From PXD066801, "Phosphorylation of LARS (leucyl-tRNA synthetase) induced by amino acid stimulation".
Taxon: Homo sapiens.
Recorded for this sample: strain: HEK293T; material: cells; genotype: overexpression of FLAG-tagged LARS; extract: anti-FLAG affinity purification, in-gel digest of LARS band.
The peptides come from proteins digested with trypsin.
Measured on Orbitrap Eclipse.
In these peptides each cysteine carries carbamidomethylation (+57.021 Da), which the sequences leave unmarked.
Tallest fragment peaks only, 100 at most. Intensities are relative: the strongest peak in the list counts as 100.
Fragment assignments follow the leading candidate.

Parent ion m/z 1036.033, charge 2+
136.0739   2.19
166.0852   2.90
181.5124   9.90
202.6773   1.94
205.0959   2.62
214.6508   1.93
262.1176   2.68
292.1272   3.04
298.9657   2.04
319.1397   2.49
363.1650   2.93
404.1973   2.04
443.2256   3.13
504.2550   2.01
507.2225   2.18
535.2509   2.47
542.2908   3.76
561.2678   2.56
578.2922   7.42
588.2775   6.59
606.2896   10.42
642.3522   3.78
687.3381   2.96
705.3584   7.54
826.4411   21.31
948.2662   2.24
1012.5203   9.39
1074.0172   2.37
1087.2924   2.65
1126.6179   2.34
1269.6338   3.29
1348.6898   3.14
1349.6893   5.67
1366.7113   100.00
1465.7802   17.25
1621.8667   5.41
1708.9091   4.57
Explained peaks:
642.3522: y5
826.4411: y7 +PS
1012.5203: y8 +W
1269.6338: y11 +GSL
1366.7113: y12 +P
1465.7802: y13 +V
1621.8667: y15 +GV
1708.9091: y16 +S
292.1272: b3 +YGA
363.1650: b4 +A
507.2225: b6 +SG
606.2896: b7 +V
705.3584: b8 +V
1348.6898: y12-H2O
1349.6893: y12-NH3
588.2775: b7-H2O
687.3381: b8-H2O
578.2922: a7
136.0739: imm Y
Best candidate: YGAASGVVPGSLWPSPEQLR (confidence 99%)
Matched intensity: 81%; Bond coverage: 10 of 19; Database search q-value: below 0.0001; Species: Homo sapiens; Order not fixed by the main ion series: Y1-A3, G10-L12, P14-S15, P16-R20